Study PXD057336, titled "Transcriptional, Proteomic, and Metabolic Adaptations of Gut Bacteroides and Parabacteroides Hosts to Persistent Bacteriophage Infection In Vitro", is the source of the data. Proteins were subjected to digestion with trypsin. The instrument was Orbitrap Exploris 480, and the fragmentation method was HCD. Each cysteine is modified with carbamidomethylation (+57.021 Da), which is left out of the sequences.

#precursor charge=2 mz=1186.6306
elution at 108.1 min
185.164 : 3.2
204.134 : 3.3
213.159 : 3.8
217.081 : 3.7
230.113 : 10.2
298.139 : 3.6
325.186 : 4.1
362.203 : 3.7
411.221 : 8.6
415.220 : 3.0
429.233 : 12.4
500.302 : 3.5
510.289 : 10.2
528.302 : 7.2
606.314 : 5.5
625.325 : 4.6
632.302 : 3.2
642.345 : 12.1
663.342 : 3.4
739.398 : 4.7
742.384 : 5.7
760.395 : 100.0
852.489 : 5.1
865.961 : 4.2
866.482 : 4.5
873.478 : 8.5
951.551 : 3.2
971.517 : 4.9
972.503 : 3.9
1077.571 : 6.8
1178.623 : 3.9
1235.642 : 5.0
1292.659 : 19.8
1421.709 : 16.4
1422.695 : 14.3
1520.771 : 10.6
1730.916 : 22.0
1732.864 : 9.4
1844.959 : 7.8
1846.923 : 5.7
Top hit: VIDTVNPIVEGGTGFIPGPFGTGK 0.99
Theoretical neutral mass: 2371.2424 Da
Mass error: +1.8 ppm
Matched intensity: 83%
Cleavages seen: 17 of 23
Protein match: V-type ATP synthase alpha chain (atpA, A0A414L3Q8)
Location: 218-241
Protein's organism: Bacteroides intestinalis
Observed mass: 2371.247 Da
Residues whose order the peaks leave open: V1-I2, D3-T4, G14-F15, P19-F20, G21-T22, G23-K24
Annotation: 185.164 a2; 204.134 y2; 213.159 b2; 217.081 int. DT; 325.186 int. NPI; 362.203 y4; 411.221 b4-H2O; 429.233 b4; 510.289 b5-H2O; 528.302 b5; 606.314 y6; 625.325 b6-NH3; 642.345 b6; 663.342 y7; 739.398 b7; 742.384 y8-H2O; 760.395 y8; 852.489 b8; 865.961 y18^2+; 873.478 y9; 951.551 b9; 972.503 y20^2+; 1077.571 y11; 1178.623 y12; 1235.642 y13; 1292.659 y14; 1421.709 y15; 1520.771 y16; 1730.916 y18; 1844.959 y19